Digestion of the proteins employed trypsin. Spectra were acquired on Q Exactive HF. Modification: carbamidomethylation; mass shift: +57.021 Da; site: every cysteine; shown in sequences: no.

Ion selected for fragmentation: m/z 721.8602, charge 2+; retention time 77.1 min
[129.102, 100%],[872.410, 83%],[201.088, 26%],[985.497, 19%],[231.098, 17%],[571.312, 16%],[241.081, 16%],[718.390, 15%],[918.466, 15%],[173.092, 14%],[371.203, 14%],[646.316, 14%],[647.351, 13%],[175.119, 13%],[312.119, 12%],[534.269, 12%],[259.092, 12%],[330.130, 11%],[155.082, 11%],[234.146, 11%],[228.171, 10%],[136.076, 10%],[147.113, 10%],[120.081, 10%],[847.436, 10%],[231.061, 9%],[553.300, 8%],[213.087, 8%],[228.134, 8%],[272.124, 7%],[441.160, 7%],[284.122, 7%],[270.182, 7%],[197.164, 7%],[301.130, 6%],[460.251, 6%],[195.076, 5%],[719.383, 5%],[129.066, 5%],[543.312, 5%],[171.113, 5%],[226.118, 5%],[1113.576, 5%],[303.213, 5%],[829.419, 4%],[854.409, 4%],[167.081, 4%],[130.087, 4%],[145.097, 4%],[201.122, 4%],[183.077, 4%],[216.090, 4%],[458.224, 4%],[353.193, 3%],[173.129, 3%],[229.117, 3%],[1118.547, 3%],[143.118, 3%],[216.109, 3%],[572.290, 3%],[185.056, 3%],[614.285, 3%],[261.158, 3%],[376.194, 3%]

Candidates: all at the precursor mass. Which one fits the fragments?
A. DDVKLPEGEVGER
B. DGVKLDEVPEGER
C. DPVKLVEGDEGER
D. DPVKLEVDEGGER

The answer is DDVKLPEGEVGER, option A.

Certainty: 99%
Peak assignments:
175.119: y1
231.061: b2
284.122: int. PEG
312.119: b3-H2O
330.130: b3
458.224: b4
460.251: y4
543.312: a5
553.300: b5-H2O
571.312: b5
646.316: y6
872.410: y8
985.497: y9
1113.576: y10